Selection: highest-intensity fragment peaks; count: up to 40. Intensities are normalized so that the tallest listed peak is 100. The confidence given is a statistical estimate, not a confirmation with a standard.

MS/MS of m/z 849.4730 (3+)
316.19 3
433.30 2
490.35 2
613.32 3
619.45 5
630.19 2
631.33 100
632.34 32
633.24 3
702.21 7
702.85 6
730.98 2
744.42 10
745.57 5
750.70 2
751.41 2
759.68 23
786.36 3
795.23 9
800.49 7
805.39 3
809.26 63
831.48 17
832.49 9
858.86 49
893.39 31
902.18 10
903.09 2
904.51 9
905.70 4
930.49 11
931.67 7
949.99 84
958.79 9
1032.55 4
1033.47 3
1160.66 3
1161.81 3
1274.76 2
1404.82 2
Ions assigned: y2 +GK[TMT6plex] = 433.30; y4 +PT = 631.33; y4^2 = 316.19; y5 +L = 744.42; y6 +S = 831.48; y7 +V = 930.49; b2 +[TMT6plex]-FL = 490.35; b3 +E = 619.45; b4 +W = 805.39; b5 +V = 904.51; b6 +Q = 1032.55; b7 +Q = 1160.66; b8 +N = 1274.76; b9^2 +E = 702.21; b11^2 +GG = 759.68; b12^2 +V = 809.26; b13^2 +V = 858.86; b14^2 +S = 902.18; b15^2 +L = 958.79; y4-18 = 613.32; b14-18^2 = 893.39; b15-18^2 = 949.99; y4 isotope = 632.34; y5 isotope = 745.57; y6 isotope = 832.49; b5 isotope = 905.70; y7 isotope = 931.67; b6 isotope = 1033.47
Candidate: [TMT6plex]-FLEWVQQNEGGVVSLPTGK[TMT6plex] - confident, 99%
PTMs: a TMT 6/10/11-plex tag on the N-terminus and a TMT 6/10/11-plex tag on K19
Error: +1.0 ppm
Explained intensity: 92%
Bonds covered: 14 of 18
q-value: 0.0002
Source protein: Glucosamine-6-phosphate deaminase (PAPYR_5649, A0ABQ8UHG3)
Organism: Paratrimastix pyriformis

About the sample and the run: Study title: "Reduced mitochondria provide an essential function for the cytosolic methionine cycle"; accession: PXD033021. Organism(s): Paratrimastix pyriformis. Conditions of this sample: material: cells; tmt channels: differential centrifugation subcellular fractions (LOPIT). The protein sample was treated with trypsin for digestion. The instrument in this experiment was Orbitrap Fusion; ions were fragmented by CID. MS2 resolution: low (0.5 m/z tolerance).